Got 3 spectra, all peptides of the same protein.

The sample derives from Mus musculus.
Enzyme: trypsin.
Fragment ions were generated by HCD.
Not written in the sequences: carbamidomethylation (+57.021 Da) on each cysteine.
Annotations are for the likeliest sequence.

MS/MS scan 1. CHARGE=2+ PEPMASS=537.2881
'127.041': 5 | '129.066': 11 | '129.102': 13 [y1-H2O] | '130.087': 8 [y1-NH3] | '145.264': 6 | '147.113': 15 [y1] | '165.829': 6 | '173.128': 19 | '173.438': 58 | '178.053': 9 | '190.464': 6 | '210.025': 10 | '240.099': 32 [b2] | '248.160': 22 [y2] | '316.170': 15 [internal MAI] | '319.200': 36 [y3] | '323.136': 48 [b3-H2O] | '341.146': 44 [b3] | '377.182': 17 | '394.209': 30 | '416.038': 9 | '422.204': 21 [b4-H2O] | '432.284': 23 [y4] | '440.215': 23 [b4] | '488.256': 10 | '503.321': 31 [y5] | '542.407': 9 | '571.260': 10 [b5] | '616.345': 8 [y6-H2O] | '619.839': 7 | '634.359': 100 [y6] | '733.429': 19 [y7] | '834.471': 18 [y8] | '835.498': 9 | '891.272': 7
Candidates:
- (-17.03)-QQTVMAIATK: near certain

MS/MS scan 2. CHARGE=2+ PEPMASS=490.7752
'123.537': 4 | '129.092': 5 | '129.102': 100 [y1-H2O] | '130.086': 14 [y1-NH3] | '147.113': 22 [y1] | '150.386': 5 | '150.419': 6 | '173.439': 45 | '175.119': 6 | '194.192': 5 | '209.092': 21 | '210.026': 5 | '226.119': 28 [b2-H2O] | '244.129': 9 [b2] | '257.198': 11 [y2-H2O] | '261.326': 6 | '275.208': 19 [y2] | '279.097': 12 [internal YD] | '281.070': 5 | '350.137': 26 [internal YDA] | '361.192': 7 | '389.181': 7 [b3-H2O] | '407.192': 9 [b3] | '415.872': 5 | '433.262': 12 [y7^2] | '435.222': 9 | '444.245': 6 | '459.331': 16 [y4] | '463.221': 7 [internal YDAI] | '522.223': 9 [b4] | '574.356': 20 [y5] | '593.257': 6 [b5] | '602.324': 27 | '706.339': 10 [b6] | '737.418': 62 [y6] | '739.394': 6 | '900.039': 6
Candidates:
- DKYDAIKK: near certain

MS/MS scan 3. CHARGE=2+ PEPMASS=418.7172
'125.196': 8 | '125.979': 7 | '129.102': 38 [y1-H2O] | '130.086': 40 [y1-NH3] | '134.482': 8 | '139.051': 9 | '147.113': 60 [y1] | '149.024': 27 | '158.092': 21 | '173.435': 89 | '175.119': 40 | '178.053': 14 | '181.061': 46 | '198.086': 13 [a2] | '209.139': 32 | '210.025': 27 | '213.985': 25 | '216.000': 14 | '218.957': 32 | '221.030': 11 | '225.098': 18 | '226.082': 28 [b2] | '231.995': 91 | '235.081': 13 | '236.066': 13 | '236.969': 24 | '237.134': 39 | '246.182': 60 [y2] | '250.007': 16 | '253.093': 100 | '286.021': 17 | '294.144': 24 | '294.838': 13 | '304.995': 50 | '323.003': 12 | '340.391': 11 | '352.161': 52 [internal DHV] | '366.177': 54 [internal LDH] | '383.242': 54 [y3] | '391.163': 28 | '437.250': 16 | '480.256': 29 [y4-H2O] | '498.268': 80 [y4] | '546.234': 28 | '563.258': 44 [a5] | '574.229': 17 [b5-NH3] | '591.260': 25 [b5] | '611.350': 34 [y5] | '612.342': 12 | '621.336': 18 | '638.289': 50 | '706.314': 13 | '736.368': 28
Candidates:
- (-17.03)-QNLDHVK: near certain

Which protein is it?
Piwi-like protein 1 (Piwil1, Q9JMB7).

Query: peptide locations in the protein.
QNLDHVK (96-102), DKYDAIKK (567-574), QQTVMAIATK (595-604).

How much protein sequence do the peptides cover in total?
25 of 862 residues, which is 3%.